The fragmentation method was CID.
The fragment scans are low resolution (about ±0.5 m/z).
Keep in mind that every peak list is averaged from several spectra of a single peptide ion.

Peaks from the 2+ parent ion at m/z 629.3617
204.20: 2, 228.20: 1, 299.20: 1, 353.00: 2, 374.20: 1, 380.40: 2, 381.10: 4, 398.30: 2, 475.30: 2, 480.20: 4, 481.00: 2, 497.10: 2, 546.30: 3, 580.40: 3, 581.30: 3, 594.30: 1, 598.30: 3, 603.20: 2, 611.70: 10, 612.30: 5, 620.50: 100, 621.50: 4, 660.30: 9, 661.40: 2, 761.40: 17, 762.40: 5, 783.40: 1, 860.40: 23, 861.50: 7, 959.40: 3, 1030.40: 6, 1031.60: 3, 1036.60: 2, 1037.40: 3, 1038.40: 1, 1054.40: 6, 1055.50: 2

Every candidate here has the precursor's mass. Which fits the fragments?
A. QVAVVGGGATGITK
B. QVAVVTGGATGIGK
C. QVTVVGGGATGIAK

Best fit: B
Ion types: b and y; matched: 12 for A, 19 for B and 2 for C.

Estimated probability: 99%
Peak identities:
| m/z | ion |
|---|---|
| 204.20 | y2 |
| 374.20 | y4 |
| 475.30 | y5 |
| 546.30 | y6 |
| 603.20 | y7 |
| 660.30 | y8 |
| 761.40 | y9 |
| 860.40 | y10 |
| 959.40 | y11 |
| 1030.40 | y12 |
| 398.30 | b4 |
| 598.30 | b6 |
| 783.40 | b9 |
| 1054.40 | b12 |
| 580.40 | b6-H2O |
| 581.30 | b6-NH3 |
| 1037.40 | b12-NH3 |
| 620.50 | precursor-H2O++ |
| 661.40 | y8 isotope |
| 762.40 | y9 isotope |
| 861.50 | y10 isotope |
| 1031.60 | y12 isotope |
| 1038.40 | b12-NH3 isotope |
| 1055.50 | b12 isotope |